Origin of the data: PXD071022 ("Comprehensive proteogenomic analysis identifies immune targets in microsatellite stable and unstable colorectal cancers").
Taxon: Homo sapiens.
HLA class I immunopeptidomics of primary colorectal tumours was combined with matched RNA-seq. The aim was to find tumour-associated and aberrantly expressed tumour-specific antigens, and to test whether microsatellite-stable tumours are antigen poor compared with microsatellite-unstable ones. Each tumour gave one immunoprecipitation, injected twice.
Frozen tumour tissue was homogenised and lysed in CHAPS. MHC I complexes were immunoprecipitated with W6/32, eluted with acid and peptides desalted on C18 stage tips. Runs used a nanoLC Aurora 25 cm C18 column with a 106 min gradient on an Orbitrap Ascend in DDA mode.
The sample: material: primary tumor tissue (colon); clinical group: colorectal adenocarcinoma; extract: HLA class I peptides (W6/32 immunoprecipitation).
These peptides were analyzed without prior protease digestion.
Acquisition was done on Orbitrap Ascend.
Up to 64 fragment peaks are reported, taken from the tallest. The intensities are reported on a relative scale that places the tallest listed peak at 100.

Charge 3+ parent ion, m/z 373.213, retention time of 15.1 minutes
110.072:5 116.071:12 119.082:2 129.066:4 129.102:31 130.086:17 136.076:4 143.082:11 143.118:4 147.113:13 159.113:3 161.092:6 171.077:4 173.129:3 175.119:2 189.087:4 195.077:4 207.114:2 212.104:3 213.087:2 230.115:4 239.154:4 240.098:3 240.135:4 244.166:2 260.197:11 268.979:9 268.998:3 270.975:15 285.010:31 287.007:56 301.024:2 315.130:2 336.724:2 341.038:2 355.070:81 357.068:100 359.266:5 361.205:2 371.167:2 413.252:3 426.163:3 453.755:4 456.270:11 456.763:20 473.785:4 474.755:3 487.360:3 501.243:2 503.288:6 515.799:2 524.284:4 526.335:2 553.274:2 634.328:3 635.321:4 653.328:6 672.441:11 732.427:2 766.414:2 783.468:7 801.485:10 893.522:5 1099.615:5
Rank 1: STQEGQKVLK - 0.99
Modifications: none
Chemical formula: C47H84N14O17
Explained intensity: 27%
Cleavages seen: 8 of 9
Order not fixed by the main ion series: G5-Q6
What each peak is: y1-H2O = 129.102; y1-NH3 = 130.086; y1 = 147.113; a2 = 161.092; b2-H2O = 171.077; b2 = 189.087; y2 = 260.197; internal QEG = 315.130; y6 2+ = 336.724; y3 = 359.266; internal GQKV = 413.252; y8-H2O 2+ = 456.270; y8-NH3 2+ = 456.763; y4 = 487.360; y9 2+ = 515.799; y6 = 672.441; y7-H2O = 783.468; y7 = 801.485